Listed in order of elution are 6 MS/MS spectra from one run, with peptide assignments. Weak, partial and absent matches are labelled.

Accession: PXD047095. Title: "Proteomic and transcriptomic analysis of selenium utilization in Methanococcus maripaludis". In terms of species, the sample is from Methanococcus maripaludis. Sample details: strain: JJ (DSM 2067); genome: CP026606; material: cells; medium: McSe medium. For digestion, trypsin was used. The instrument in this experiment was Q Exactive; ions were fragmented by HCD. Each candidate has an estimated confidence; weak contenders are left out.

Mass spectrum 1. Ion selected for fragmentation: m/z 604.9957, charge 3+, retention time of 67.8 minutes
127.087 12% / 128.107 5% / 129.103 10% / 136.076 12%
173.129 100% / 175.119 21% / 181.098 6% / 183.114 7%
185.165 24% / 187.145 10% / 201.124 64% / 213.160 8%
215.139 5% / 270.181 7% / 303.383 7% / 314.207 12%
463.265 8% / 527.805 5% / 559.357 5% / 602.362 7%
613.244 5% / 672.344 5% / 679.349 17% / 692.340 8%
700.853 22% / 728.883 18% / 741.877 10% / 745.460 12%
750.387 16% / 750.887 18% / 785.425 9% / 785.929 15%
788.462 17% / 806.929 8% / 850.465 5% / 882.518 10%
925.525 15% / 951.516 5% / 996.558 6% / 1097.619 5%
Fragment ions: 175.119 -> y1 +R, 602.362 -> y4 +LE(+57.02)K, 788.462 -> y6 +SV, 925.525 -> y7 +H, 463.265 -> y7^2, 996.558 -> y8 +A, 672.344 -> y11^2 +MDT, 700.853 -> y12^2 +G, 750.387 -> y13^2 +V, 806.929 -> y14^2 +I, 201.124 -> b2 +TV, 314.207 -> b3 +I, 692.340 -> y12-17^2, 741.877 -> y13-17^2, 183.114 -> b2-18, 173.129 -> a2, 185.165 -> internal VI-28, 213.160 -> internal VI, 270.181 -> internal IVG, 750.887 -> y13^2 iso1
Proposed peptide: TVIVGMDTAHSVLE(+57.02)KR
Confidence: 0.40
Other candidates: TVIVGMDTAHSVLEK(+57.02)R [0.35]; something else [0.25]
The peaks do not settle the modification site.
Neutral mass: 1811.965 Da

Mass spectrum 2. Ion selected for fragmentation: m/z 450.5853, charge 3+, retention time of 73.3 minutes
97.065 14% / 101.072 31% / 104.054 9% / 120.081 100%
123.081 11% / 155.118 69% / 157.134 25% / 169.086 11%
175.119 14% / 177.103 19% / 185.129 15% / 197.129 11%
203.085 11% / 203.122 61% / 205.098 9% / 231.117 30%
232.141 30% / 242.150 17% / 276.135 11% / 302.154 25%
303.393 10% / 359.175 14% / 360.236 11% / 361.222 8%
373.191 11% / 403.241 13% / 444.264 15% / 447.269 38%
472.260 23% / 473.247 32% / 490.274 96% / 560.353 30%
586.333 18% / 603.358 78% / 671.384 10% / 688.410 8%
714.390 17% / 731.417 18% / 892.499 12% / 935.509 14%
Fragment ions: 175.119 -> y1 +R, 232.141 -> y2 +G, 403.241 -> y3 +K(+43.01), 490.274 -> y4 +S, 603.358 -> y5 +L, 731.417 -> y6 +Q, 935.509 -> y8 +GF, 231.117 -> b2 +VM, 302.154 -> b3 +A, 472.260 -> b5 +LG, 473.247 -> y4-17, 586.333 -> y5-17, 714.390 -> y6-17, 203.122 -> a2, 444.264 -> a5, 157.134 -> internal AL-28, 177.103 -> internal GF-28, 185.129 -> internal AL, 203.085 -> internal MA, 205.098 -> internal GF, 242.150 -> internal QL, 276.135 -> internal FQ, 373.191 -> internal MALG, 101.072 -> Imm-Q, 104.054 -> Imm-M, 120.081 -> Imm-F
Proposed peptide: VMALGFQLSK(+43.01)GR
Confidence: 0.90
Other candidates: nothing close
PTMs: carbamylation on K10
Formula: C59H100N18O16S
Mass error: +4.1 ppm
Backbone bonds with an ion: 10 of 11
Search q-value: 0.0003
Species: Methanococcus maripaludis
Neutral mass: 1348.734 Da

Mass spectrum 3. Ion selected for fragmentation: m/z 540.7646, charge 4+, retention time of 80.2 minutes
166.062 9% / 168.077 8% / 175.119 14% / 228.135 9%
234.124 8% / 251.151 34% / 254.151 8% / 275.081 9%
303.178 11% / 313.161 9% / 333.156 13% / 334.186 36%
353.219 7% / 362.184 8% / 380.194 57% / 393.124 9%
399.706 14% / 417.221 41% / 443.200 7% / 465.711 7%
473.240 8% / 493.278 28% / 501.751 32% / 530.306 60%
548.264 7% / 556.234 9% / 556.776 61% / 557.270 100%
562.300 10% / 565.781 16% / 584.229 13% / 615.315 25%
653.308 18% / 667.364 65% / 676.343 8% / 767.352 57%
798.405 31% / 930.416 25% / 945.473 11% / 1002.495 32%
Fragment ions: 175.119 -> y1 +R, 303.178 -> y2 +Q, 417.221 -> y3 +N, 530.306 -> y4 +L, 667.364 -> y5 +H, 334.186 -> y5^2, 798.405 -> y6 +M, 399.706 -> y6^2, 945.473 -> y7 +F, 473.240 -> y7^2, 1002.495 -> y8 +G, 501.751 -> y8^2, 565.781 -> y9^2 +Q, 615.315 -> y10^2 +V, 251.151 -> b2 +IH, 380.194 -> b3 +E, 493.278 -> b4 +I, 653.308 -> b5 +C(+57.02), 767.352 -> b6 +N, 930.416 -> b7 +Y, 465.711 -> b7^2, 557.270 -> y9-17^2, 362.184 -> b3-18, 228.135 -> internal VQ, 275.081 -> internal C(+57.02)N, 333.156 -> internal QGF
Proposed peptide: IHEIC(+57.02)NYVQGFMHLNQR isolated at M+1
Confidence: 0.99
Other candidates: nothing close
PTMs: carbamidomethylation on C5
Formula: C94H143N29O26S2
Backbone bonds with an ion: 15 of 16
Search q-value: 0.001
Species: Methanococcus maripaludis
Neutral mass: 2159.029 Da (M+1 peak)

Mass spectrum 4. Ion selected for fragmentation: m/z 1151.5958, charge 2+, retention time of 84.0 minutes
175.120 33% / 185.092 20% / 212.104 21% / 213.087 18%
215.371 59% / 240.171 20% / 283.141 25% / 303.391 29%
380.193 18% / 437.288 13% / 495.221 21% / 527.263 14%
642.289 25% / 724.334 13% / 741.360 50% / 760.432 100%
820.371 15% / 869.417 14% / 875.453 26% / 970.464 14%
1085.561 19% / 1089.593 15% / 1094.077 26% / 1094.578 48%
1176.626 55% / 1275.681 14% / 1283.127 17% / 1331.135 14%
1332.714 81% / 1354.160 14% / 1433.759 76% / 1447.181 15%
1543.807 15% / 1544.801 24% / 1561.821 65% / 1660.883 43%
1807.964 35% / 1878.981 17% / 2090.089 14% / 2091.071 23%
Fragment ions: 175.120 -> y1 +R, 760.432 -> y7, 875.453 -> y8 +D, 1089.593 -> y10 +TI, 1176.626 -> y11 +S, 1275.681 -> y12 +V, 1332.714 -> y13 +G, 1433.759 -> y14 +T, 1561.821 -> y15 +Q, 1660.883 -> y16 +V, 1807.964 -> y17 +F, 1878.981 -> y18 +A, 2091.071 -> y20 +PN(+0.98), 1094.578 -> y21^2 +P, 212.104 -> b2 +NP, 495.221 -> b5 +PN(+0.98)A, 642.289 -> b6 +F, 741.360 -> b7 +V, 869.417 -> b8 +Q, 970.464 -> b9 +T, 1543.807 -> y15-18, 1544.801 -> y15-17, 1085.561 -> y21-18^2, 724.334 -> b7-17, 185.092 -> internal PN(+0.98)-28, 213.087 -> internal PN(+0.98)
Proposed peptide: NPPN(+0.98)AFVQTGVSTIDGTNTLVR
Confidence: 0.65
Other candidates: N(+0.98)PPNAFVQTGVSTIDGTNTLVR [0.30]
The peaks do not settle the modification site.
Species: Methanococcus maripaludis
Neutral mass: 2301.177 Da

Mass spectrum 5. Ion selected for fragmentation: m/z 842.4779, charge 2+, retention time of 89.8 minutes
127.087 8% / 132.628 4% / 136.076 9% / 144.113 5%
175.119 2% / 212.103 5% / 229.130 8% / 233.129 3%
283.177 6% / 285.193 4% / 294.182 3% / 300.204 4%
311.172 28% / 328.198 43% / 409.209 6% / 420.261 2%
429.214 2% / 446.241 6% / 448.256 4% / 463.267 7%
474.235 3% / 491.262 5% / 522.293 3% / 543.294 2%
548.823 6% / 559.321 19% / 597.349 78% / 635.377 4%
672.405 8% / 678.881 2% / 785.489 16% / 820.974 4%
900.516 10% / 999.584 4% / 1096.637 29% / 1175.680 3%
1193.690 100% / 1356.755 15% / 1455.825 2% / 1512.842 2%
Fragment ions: 175.119 -> y1 +R, 559.321 -> y5, 672.405 -> y6 +L, 785.489 -> y7 +I, 900.516 -> y8 +D, 999.584 -> y9 +V, 1096.637 -> y10 +P, 548.823 -> y10^2, 1193.690 -> y11 +P, 597.349 -> y11^2, 1356.755 -> y12 +Y, 678.881 -> y12^2, 1455.825 -> y13 +V, 1512.842 -> y14 +G, 229.130 -> b2 +K(+43.01)G, 328.198 -> b3 +V, 491.262 -> b4 +Y, 1175.680 -> y11-18, 212.103 -> b2-17, 311.172 -> b3-17, 474.235 -> b4-17, 144.113 -> a1, 300.204 -> a3, 463.267 -> a4, 294.182 -> internal PPV, 409.209 -> internal PPVD, 522.293 -> internal PPVDI, 635.377 -> internal PPVDIL, 136.076 -> Imm-Y
Proposed peptide: K(+43.01)GVYPPVDILPSLSR
Confidence: 0.90
Other candidates: nothing close
PTMs: carbamylation on K1
Formula: C77H126N20O22
Mass error: +3.4 ppm
Backbone bonds with an ion: 11 of 14
Species: Methanococcus maripaludis
Neutral mass: 1682.941 Da

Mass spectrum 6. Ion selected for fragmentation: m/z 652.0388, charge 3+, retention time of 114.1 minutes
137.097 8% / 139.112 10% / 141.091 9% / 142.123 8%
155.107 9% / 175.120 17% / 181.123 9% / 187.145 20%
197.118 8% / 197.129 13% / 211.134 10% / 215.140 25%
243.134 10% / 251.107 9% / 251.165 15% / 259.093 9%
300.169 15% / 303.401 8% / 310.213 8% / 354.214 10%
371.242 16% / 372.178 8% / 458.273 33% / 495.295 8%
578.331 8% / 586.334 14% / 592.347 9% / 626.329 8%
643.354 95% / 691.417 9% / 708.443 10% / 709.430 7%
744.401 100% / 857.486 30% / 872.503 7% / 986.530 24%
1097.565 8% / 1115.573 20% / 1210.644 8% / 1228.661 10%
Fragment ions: 175.120 -> y1 +R, 371.242 -> y3 +PV, 458.273 -> y4 +S, 586.334 -> y5 +Q, 643.354 -> y6 +G, 744.401 -> y7 +T, 857.486 -> y8 +L, 986.530 -> y9 +E, 1115.573 -> y10 +E, 1228.661 -> y11 +I, 215.140 -> b2 +LT, 354.214 -> y3-17, 626.329 -> y6-17, 1097.565 -> y10-18, 1210.644 -> y11-18, 197.129 -> b2-18, 310.213 -> b3-18, 708.443 -> b7-18, 709.430 -> b7-17, 187.145 -> a2, 243.134 -> internal IE, 259.093 -> internal EE, 300.169 -> internal GAK(+43.01), 372.178 -> internal IEE
Proposed peptide: LTIGAK(+43.01)VIEELTGQSPVR
Confidence: 0.90
Other candidates: nothing close
PTMs: carbamylation on K6
Formula: C85H148N24O28
Mass error: +2.6 ppm
Backbone bonds with an ion: 11 of 17
Species: Methanococcus maripaludis
Neutral mass: 1953.095 Da